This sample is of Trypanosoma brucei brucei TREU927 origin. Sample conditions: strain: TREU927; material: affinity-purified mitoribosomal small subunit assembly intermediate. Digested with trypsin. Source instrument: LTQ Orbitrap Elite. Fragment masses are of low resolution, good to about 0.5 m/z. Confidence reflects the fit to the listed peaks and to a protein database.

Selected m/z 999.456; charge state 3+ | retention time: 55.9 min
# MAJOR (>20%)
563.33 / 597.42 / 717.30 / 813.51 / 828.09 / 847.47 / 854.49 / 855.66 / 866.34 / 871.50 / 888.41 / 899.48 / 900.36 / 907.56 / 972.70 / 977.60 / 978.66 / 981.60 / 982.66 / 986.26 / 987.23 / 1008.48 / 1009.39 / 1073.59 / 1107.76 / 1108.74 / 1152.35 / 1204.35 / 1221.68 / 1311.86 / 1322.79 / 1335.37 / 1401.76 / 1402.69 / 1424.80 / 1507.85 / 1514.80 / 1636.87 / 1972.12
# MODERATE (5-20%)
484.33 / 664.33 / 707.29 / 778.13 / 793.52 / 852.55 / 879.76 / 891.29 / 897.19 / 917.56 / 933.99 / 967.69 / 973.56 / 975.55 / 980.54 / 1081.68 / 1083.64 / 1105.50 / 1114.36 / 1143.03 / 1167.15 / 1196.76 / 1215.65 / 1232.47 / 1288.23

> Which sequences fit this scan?
1. EC(+57.02)MLC(+57.02)SAGVPVGVENATNLSNETTSDLK (99%)

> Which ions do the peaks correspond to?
[(986.26, "y19-H2O 2+"), (1008.48, "b9"), (1152.35, "y23 2+"), (907.56, "y8"), (1221.68, "y11"), (1107.76, "y10"), (1507.85, "y14"), (1311.86, "b25 2+"), (1636.87, "y15"), (563.33, "y5"), (1322.79, "y12"), (1009.39, "b9 iso1"), (897.19, "y17 2+"), (1105.50, "b10"), (879.76, "b17-H2O 2+"), (1232.47, "y24 2+"), (793.52, "y7"), (1167.15, "b22 2+"), (664.33, "y6")]

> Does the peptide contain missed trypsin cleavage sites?
There are none.

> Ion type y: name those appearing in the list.
y5, y6, y7, y8, y10, y11, y12, y14, y15, y17, y23 and y24.

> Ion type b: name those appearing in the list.
b9, b10, b22 and b25.

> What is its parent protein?
RanBP2-type domain-containing protein (36E18.35, Q586P0), residues 243 to 270.